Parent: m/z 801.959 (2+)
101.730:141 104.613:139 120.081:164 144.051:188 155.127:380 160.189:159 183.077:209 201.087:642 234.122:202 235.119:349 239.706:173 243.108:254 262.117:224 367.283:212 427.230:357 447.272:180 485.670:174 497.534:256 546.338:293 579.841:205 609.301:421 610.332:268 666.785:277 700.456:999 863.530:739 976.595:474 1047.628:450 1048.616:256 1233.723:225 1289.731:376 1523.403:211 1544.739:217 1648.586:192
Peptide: EALGGQALYPHVLVK[Label:13C(6)15N(2)]
Certainty: secure, 99%
Alternatives: none found
Formula: C68[13C]6H119N17[15N]2O20
Explained intensity: 62%
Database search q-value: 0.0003
Taxon: Homo sapiens
Observed mass: 1601.903 Da
Fragment annotation: 700.456 y6, 863.530 y7, 201.087 b2, 976.595 y8, 1047.628 y9, 609.301 b7-H2O, 155.127 y1, 1289.731 y12, 235.119 PH internal, 546.338 PHVLV internal, 243.108 GGQ internal, 367.283 y3, 183.077 b2-H2O, 579.841 y10-NH3 2+, 447.272 PHVL internal

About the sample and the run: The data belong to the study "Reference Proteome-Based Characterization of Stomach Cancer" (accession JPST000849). Sample source (organism): Homo sapiens. Experimental condition: strain: SNU-1; material: cells; health: stomach cancer; fraction: fraction 7. Digested with trypsin. Instrument = Q Exactive; fragmentation = HCD.